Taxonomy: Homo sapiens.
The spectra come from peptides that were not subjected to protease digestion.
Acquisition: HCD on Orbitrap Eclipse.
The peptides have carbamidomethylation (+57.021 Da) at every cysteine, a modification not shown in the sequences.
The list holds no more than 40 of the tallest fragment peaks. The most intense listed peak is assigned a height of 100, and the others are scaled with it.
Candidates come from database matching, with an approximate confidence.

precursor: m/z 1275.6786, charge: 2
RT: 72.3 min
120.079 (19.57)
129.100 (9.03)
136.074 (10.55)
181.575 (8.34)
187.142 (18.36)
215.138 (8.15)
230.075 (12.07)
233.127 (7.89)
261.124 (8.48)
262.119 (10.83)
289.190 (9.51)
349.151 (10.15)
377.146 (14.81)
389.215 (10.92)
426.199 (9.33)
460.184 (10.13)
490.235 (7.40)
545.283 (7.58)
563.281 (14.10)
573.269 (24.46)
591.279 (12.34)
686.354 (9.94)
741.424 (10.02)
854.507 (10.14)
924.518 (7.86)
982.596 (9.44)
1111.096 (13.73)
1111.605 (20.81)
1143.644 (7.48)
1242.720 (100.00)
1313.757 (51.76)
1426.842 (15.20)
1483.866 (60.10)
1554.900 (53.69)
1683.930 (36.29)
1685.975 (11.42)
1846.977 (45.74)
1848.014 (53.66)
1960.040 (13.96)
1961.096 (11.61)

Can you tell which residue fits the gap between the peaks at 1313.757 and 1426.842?
The two peaks differ by 113.085; this matches leucine or isoleucine (L/I), residue mass 113.084.

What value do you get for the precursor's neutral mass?
Result 2549.343 Da; calc: (m/z − 1.00728) × 2.

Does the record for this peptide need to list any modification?
Modifications to report: none.

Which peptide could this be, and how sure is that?
1) TLDGGFIYEAGLAPYKLRPVAAEV [0.99]

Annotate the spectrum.
120.079 (imm F); 136.074 (imm Y); 187.142 (a2); 215.138 (b2); 230.075 (internal-DGG); 233.127 (internal-PY-CO); 261.124 (internal-PY); 262.119 (internal-GGF); 377.146 (internal-DGGF); 389.215 (internal-PYK); 426.199 (b5-H2O); 563.281 (a6); 573.269 (b6-H2O); 591.279 (b6); 686.354 (b7-H2O); 741.424 (y7); 854.507 (y8); 982.596 (y9); 1111.096 (y21^2); 1111.605 (y21^2+i); 1242.720 (y11); 1313.757 (y12); 1426.842 (y13); 1483.866 (y14); 1554.900 (y15); 1683.930 (y16); 1846.977 (y17)